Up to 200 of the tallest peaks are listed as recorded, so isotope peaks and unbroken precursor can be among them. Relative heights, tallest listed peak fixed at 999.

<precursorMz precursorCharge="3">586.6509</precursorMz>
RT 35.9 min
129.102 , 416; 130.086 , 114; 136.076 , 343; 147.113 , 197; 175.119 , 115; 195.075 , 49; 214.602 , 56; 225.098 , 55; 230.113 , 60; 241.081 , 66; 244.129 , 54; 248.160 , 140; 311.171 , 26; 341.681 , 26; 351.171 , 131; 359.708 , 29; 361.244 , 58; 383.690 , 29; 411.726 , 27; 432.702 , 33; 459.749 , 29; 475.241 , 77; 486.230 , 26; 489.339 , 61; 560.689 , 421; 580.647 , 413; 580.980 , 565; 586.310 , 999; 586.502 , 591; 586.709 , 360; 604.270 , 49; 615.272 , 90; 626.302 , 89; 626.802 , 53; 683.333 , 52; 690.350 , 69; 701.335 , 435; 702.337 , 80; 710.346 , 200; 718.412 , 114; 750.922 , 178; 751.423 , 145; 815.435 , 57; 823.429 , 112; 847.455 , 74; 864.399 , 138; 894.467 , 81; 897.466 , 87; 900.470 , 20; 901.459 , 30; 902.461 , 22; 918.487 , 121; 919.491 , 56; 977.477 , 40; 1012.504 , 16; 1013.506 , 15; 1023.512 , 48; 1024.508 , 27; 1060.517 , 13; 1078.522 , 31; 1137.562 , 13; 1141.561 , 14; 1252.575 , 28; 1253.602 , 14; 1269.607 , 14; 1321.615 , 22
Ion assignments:
  147.113 y1
  248.160 y2
  361.244 y3
  489.339 y4
  718.412 y6
  359.708 y6²⁺
  847.455 y7
  918.487 y8
  459.749 y8²⁺
  750.922 y13²⁺
  1269.607 b11
  129.102 y1-H2O
  130.086 y1-NH3
  900.470 y8-H2O
  901.459 y8-NH3
  241.081 b2-NH3
  710.346 b6-NH3
  823.429 b7-NH3
  411.726 b7-H2O²⁺
  894.467 b8-NH3
  1023.512 b9-NH3
  1137.562 b10-NH3
  1252.575 b11-NH3
  626.302 b11-H2O²⁺
  690.350 b12-H2O²⁺
  230.113 a2
  580.647 precursor-H2O³⁺
  580.980 precursor-NH3³⁺
  244.129 internal DK
  486.230 internal EAER
  626.802 b11-H2O²⁺+i
  751.423 y13²⁺+i
  902.461 y8-NH3+i
  919.491 y8+i
  1024.508 b9-NH3+i
Peptide: QEAERLLAENDKLTK
Confidence: 99%
PTMs: none; Chemical formula: C74H128N22O27; Calculated monoisotopic mass: 1756.9319 Da; Precursor error: -0.6 ppm; Matched intensity: 46%; Backbone bonds with an ion: 8 of 14; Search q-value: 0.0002; Protein: Uveal autoantigen with coiled-coil domains and ankyrin repeats (Uaca, Q8CGB3); Protein's organism: Mus musculus

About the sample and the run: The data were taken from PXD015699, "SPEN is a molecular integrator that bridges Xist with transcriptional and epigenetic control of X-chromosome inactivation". Sample origin: Mus musculus. Recorded for this sample: material: nuclear extract; extract: GFP-trap immunoprecipitate. For digestion, trypsin was used. Instrument = Q Exactive HF-X; fragmentation = HCD.